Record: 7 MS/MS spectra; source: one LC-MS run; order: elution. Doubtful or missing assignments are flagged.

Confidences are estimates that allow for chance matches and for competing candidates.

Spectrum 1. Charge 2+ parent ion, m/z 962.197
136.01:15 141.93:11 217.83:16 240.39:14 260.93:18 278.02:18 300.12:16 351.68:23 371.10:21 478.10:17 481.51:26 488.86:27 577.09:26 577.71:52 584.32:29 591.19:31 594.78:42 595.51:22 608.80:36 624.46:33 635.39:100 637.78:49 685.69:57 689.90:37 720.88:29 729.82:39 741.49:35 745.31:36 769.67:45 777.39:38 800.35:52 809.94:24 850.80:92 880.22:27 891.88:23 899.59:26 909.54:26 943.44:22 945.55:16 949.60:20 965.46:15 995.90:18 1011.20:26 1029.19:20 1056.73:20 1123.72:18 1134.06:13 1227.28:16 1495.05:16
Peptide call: no confident match

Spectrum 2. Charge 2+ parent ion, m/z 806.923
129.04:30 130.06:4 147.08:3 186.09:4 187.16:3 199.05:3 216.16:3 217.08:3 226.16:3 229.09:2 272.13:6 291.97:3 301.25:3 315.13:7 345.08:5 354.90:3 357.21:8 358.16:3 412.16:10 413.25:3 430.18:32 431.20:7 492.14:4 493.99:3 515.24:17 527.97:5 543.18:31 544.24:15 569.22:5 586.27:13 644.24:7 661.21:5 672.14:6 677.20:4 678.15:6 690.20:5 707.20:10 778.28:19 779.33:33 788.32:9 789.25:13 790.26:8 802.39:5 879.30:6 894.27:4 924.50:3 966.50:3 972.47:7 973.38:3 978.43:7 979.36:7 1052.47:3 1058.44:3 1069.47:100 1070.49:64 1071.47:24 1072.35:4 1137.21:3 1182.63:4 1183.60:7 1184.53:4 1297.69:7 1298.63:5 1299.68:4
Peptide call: GEKDIPGLTDNTVPR at M+1
Posterior probability: 0.90
Mods: none; Bond coverage: 8 of 14
Identified fragments: 272.13 y2, 586.27 y5, 802.39 y7, 972.47 y9, 1069.47 y10, 1182.63 y11, 1297.69 y12, 778.28 y14++, 315.13 b3, 430.18 b4, 543.18 b5, 569.22 y5-NH3, 1052.47 y10-NH3, 412.16 b4-H2O, 515.24 a5, 431.20 b4 isotope, 544.24 b5 isotope, 973.38 y9 isotope, 1070.49 y10 isotope, 1298.63 y12 isotope

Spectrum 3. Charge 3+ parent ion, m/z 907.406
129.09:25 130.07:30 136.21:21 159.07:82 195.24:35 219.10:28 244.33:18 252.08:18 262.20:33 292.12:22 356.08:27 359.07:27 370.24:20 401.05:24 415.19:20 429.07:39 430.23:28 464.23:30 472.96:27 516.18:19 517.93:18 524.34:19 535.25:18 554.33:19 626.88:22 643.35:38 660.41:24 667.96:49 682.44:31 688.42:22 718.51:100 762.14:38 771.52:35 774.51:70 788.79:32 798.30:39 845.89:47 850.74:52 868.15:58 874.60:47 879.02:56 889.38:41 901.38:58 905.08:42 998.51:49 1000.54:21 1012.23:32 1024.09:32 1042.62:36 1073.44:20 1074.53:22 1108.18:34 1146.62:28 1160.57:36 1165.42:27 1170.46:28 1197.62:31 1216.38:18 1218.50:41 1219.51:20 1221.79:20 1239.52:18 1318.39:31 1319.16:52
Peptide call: not identified

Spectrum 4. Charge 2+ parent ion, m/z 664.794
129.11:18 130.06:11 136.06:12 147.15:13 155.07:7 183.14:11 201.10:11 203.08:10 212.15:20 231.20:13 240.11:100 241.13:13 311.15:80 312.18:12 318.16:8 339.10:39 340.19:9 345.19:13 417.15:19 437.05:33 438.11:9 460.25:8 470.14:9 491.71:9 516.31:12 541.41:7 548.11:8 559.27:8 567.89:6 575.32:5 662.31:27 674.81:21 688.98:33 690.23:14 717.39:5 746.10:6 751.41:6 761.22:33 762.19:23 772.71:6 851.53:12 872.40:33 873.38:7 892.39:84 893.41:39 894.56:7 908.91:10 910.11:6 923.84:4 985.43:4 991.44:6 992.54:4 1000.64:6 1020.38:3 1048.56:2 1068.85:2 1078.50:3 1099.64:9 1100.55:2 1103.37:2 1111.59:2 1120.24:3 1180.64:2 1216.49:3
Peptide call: none found

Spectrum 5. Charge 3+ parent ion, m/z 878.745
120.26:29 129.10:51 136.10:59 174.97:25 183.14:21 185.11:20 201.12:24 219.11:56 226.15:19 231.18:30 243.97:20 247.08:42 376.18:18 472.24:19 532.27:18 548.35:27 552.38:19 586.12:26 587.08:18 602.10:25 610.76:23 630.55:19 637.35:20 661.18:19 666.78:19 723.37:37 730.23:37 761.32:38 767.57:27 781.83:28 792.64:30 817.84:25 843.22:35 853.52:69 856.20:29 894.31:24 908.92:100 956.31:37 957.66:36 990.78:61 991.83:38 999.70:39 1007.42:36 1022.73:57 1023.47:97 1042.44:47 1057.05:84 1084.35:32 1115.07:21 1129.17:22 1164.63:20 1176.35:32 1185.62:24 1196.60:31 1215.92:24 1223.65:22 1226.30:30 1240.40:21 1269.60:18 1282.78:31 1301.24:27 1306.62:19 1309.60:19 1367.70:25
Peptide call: not identified

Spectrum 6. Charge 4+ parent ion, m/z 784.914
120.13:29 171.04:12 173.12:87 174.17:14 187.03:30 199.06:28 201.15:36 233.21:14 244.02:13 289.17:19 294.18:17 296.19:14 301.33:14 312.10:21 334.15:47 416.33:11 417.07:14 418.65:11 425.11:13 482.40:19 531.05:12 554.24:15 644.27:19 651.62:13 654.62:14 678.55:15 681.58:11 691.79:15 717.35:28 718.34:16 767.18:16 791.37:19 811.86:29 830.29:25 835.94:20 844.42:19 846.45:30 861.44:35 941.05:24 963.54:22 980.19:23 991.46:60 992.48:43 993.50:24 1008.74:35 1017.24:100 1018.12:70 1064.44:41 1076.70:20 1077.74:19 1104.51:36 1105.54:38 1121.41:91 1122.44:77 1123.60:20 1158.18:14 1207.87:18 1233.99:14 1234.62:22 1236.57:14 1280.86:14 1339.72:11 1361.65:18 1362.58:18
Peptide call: SIIMRENFIPTIVNFSADEISDVIREK
Posterior probability: 0.90
Mods: none; Bond coverage: 10 of 26; From protein: Cytoplasmic dynein 1 heavy chain 1 (XELAEV_18041192mg, A0A974H5A4); Organism: Xenopus laevis
Identified fragments: 644.27 y5, 846.45 y7, 1361.65 y12, 681.58 y12++, 811.86 y14++, 861.44 y15++, 1017.24 y18++, 678.55 y18+++, 201.15 b2, 301.33 b5++, 844.42 b7, 991.46 b8, 1104.51 b9, 296.19 b3-H2O, 173.12 a2, 120.13 imm(F), 992.48 b8 isotope, 1362.58 y12 isotope

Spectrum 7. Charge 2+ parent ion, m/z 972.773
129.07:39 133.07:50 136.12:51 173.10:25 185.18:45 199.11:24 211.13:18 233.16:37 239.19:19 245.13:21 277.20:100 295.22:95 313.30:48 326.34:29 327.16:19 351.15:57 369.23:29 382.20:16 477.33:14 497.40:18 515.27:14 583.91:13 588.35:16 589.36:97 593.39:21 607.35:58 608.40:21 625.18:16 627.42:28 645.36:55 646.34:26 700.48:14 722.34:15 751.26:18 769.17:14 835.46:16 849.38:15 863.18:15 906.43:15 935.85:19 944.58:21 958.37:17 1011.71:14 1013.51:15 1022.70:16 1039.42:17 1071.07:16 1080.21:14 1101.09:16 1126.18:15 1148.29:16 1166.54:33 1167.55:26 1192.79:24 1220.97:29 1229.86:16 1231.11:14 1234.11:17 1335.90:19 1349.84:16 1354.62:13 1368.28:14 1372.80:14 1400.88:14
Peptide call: unknown

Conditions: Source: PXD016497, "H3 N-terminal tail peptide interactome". The sample under study is from Xenopus laevis. The study asks why the histone variant H3.3, and in particular its serine 31, is required for Xenopus gastrulation. Biotinylated H3.3 N-terminal tail peptides (wild type, S31A, phospho-mimic S31D) were used as baits in pull-downs from interphase or mitotic Xenopus egg extracts to identify proteins attracted or repelled by the S31 change. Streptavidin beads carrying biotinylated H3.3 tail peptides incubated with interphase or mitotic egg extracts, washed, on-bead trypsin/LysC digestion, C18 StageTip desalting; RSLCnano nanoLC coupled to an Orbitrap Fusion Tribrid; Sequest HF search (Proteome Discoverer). The sample: material: egg extract; extract: biotinylated H3.3 N-terminal tail peptide pull-down, streptavidin beads. Proteins were cut into peptides with trypsin. Method used for fragmentation: HCD. Fragment m/z values are accurate only to about 0.5.